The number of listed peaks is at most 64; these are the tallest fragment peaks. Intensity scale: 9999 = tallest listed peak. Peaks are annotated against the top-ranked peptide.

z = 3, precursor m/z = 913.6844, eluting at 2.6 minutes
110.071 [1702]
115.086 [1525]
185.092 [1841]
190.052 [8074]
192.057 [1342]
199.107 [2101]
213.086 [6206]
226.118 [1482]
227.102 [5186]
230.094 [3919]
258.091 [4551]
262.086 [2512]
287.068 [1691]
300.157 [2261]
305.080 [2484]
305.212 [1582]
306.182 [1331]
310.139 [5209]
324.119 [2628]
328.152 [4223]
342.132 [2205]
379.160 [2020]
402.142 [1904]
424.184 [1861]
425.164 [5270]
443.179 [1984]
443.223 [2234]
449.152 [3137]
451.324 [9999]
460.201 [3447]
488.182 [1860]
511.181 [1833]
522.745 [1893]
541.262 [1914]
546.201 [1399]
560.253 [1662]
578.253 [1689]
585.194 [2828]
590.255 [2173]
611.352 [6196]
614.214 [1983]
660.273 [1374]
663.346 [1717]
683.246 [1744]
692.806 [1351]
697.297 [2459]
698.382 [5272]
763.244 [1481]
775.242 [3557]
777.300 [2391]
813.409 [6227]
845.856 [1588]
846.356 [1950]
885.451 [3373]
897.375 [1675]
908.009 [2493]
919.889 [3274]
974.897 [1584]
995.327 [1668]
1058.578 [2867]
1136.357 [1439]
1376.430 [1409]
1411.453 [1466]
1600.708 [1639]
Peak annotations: 451.324: y1, 190.052: b1, 813.409: y4, 611.352: y2, 698.382: y3, 310.139: internal PET-H2O, 328.152: internal PET, 324.119: internal DPE-H2O, 908.009: precursor-NH3^3+, 305.080: b2, 342.132: internal DPE, 443.179: internal DPET, 614.214: b5-H2O, 846.356: y13^2+ 13C, 402.142: internal C(+57.02)PSG, 522.745: y6^2+, 488.182: internal PETC(+57.02), 287.068: b2-H2O, 845.856: y13^2+, 305.212: cleaved tag, 546.201: internal PSGGSC(+57.02), 306.182: y2^2+
Top hit: (+42.01)-M(+15.99)DPETC(+57.02)PC(+57.02)PSGGSC(+57.02)TC(+57.02)ADSC(+57.02)K(+304.21) [90%]
Modifications: acetylation on the N-terminus, oxidation on M1, carbamidomethylation on C6, carbamidomethylation on C8, carbamidomethylation on C14, carbamidomethylation on C16, carbamidomethylation on C20 and a TMTpro tag on K21; Calculated mass: 2738.0381 Da; Mass error: -2.5 ppm; Intensity explained: 42%; Protein: Metallothionein-3 (MT3, P25713); Taxon: Homo sapiens; Neutral mass: 2738.031 Da; Order not fixed by the main ion series: P3-C8, P9-T15, C16-A17

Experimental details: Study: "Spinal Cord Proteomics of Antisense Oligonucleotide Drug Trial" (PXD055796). Species: Homo sapiens. The sample: run type: fraction series; material: spinal cord tissue; extract: high-pH reversed-phase peptide fraction; fraction: 24. Proteins were digested with trypsin. The instrument in this experiment was Orbitrap Astral; ions were fragmented by HCD.